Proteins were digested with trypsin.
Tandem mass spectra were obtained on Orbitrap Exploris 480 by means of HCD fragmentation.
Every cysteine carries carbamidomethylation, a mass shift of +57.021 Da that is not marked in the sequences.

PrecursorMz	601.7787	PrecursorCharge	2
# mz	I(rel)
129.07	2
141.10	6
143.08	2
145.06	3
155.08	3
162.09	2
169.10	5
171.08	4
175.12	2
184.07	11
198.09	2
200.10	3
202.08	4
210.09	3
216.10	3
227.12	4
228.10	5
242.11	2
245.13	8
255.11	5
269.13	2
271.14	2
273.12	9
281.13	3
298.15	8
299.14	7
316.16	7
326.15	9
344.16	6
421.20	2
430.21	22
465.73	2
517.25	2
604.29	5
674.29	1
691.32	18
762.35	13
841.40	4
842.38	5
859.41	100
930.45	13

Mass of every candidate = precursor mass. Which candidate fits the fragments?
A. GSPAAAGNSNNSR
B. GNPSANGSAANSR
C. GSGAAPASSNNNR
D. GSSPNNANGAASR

Result: C, GSGAAPASSNNNR. b and y ions that find a matching peak: 4 for A, 2 for B, 13 for C and 2 for D.

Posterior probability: 99%
Annotation: 129.07 internal GA | 141.10 internal AP-CO | 143.08 internal AA | 145.06 b_2+ | 169.10 internal AP | 175.12 y_1+ | 184.07 b_3-H2O+ | 198.09 internal SGA-H2O | 200.10 internal GAA | 202.08 b_3+ | 216.10 internal SGA | 245.13 a_4+ | 255.11 b_4-H2O+ | 273.12 b_4+ | 316.16 a_5+ | 326.15 b_5-H2O+ | 344.16 b_5+ | 421.20 y_8-H2O++ | 430.21 y_8++ | 465.73 y_9++ | 517.25 y_4+ | 604.29 y_5+ | 674.29 y_6-NH3+ | 691.32 y_6+ | 762.35 y_7+ | 841.40 y_8-H2O+ | 842.38 y_8-NH3+ | 859.41 y_8+ | 930.45 y_9+